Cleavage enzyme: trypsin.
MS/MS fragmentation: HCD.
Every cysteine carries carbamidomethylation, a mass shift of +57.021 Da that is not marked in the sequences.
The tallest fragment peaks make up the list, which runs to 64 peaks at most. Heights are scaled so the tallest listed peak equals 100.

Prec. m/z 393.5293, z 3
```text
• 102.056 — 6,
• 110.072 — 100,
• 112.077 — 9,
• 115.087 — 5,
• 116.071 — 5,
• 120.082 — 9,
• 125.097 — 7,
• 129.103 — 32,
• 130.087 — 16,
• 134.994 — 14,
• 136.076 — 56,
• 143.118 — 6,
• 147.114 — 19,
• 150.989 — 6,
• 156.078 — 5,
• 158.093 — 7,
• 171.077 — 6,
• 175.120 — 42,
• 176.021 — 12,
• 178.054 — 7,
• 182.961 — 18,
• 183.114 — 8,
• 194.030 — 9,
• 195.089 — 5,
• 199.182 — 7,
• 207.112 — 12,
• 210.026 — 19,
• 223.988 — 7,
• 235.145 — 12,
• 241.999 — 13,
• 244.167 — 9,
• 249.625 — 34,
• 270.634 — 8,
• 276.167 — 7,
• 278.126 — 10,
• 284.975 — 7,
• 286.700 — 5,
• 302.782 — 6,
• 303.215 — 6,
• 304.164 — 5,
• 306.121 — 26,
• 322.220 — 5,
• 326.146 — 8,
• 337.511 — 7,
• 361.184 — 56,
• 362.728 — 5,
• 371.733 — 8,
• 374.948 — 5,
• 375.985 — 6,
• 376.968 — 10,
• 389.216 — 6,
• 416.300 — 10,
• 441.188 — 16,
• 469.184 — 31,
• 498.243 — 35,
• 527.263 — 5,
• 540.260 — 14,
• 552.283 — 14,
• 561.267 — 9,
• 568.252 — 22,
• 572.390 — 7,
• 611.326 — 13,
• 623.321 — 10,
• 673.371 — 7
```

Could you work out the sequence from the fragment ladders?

At charge 3+, a precursor m/z of 393.5293 gives a neutral mass of 1177.566 Da.

y series, C-terminal end first, starting from the mass of water plus a proton (19.018):
y1 175.120: +156.102 = R
y2 304.164: +129.044 = E
y3 361.184: +57.020 = G
y4 498.243: +137.059 = H
y5 611.326: +113.083 = L/I
Difference between MH+ and the last y ion: 567.25 = a gap that this step does not resolve

The b ions, taken from the N-terminus, build up from a proton (1.007):
b 306.121: +305.114 = a gap that this step does not resolve
b 469.184: +163.063 = Y
b 568.252: +99.068 = V

That gives (305.114 Da)YVLHGER; these steps do not settle the rest. L stands for leucine or isoleucine, which have the same mass.

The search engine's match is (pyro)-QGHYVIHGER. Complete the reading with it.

(pyro)-QGH weighs 305.112, for the gap of 305.114.
Its calculated mass is 1177.563 Da, and the precursor gives 1177.566.

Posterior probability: 99%
Fragment annotation:
- y1 +R, 175.120
- y2 +E, 304.164
- y3 +G, 361.184
- y4 +H, 498.243
- y4 2+, 249.625
- y5 +I, 611.326
- y8 3+ +HYV, 337.511
- b3 +(pyro)-QGH, 306.121
- b4 +Y, 469.184
- b5 +V, 568.252
- y1-NH3, 158.093
- a3, 278.126
- a4, 441.188
- a5, 540.260
- internal-GH, 195.089
- E immonium, 102.056
- H immonium, 110.072
- Y immonium, 136.076